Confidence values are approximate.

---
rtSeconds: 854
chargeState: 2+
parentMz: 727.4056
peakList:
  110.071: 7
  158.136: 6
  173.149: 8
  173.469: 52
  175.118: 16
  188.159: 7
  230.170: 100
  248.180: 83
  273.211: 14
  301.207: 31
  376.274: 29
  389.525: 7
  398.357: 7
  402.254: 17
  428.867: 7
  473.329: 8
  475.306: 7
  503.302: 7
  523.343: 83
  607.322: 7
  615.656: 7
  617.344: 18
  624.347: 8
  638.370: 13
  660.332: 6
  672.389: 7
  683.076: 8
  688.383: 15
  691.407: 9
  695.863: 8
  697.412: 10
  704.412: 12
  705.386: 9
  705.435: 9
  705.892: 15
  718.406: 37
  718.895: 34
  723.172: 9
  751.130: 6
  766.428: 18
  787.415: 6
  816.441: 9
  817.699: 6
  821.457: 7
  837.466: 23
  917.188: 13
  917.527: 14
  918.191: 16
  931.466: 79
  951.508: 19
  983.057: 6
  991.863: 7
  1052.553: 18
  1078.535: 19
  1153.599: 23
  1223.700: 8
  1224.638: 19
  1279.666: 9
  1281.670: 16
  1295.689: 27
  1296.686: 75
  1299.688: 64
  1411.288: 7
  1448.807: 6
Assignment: [TMT6plex]-ATTNAQDFK[TMT6plex]
Certainty: firm
Modified residues: a TMT 6/10/11-plex tag on the N-terminus and a TMT 6/10/11-plex tag on K9
Chemical formula: C58[13C]8H106N14[15N]2O20
Matched intensity: 49%
Organism: Chaetomium thermophilum
Measured neutral mass: 1452.797 Da
Order not shown by the fragments: none
Peak identities:
m/z 376.27: y1
m/z 523.34: y2
m/z 638.37: y3
m/z 766.43: y4
m/z 837.47: y5
m/z 951.51: y6
m/z 1052.55: y7
m/z 1153.60: y8
m/z 301.21: b1
m/z 402.25: b2
m/z 503.30: b3
m/z 617.34: b4
m/z 688.38: b5
m/z 816.44: b6
m/z 931.47: b7
m/z 1078.54: b8
m/z 273.21: a1
m/z 475.31: a3
m/z 718.41: p-H2O++
m/z 718.90: p-NH3++
m/z 230.17: cleaved tag

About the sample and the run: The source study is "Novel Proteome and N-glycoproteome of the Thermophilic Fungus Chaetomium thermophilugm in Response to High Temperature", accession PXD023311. The sample is from Thermochaetoides thermophila. Proteins were subjected to digestion with trypsin. The instrument in this experiment was Q Exactive Plus; ions were fragmented by HCD.